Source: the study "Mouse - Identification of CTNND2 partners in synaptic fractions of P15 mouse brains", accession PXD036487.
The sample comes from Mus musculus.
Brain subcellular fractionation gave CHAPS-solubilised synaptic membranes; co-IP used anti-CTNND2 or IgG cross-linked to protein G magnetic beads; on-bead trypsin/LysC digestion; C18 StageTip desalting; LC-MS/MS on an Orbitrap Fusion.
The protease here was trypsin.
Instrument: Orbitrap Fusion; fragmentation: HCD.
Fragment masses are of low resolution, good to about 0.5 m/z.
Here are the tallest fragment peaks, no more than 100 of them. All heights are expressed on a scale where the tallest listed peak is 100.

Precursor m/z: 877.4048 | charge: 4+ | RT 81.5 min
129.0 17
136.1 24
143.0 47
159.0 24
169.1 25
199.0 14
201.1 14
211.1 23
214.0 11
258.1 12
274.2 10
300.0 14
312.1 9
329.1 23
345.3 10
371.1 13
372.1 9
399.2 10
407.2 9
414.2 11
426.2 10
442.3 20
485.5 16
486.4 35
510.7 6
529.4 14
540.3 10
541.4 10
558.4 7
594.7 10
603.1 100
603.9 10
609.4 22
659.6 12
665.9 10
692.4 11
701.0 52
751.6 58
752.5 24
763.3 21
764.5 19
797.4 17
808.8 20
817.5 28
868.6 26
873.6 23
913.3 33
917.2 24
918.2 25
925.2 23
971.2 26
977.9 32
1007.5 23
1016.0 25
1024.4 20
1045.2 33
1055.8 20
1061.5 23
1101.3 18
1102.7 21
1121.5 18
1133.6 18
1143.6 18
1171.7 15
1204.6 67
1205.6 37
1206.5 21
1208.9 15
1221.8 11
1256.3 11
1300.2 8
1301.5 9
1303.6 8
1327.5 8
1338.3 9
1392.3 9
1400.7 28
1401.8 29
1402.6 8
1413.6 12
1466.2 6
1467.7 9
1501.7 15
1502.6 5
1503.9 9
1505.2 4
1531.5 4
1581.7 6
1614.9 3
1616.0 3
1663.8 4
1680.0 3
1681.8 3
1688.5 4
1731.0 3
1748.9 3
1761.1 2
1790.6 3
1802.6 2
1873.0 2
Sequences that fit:
#1 AAADLMTYCDAHACEDPLITPVPTSEN[Deamidated]PFREK (0.55)
#2 AAADLMTYCDAHACEDPLITPVPTSENPFREK via the M+1 peak (0.05)
#3 anything else (0.40)
A deamidated peptide is hard to tell from a heavier isotope of the unmodified one.
Labelled peaks, taking the likeliest candidate: 1007.5 -> y8 | 1401.8 -> y12 | 913.3 -> y16++ | 609.4 -> y16+++ | 971.2 -> y17++ | 1467.7 -> y26++ | 143.0 -> b2 | 214.0 -> b3 | 329.1 -> b4 | 442.3 -> b5 | 1681.8 -> b16 | 258.1 -> y2-H2O | 1663.8 -> b16-H2O | 414.2 -> y3-H2O or a5 | 136.1 -> immonium Y | 1402.6 -> y12 isotope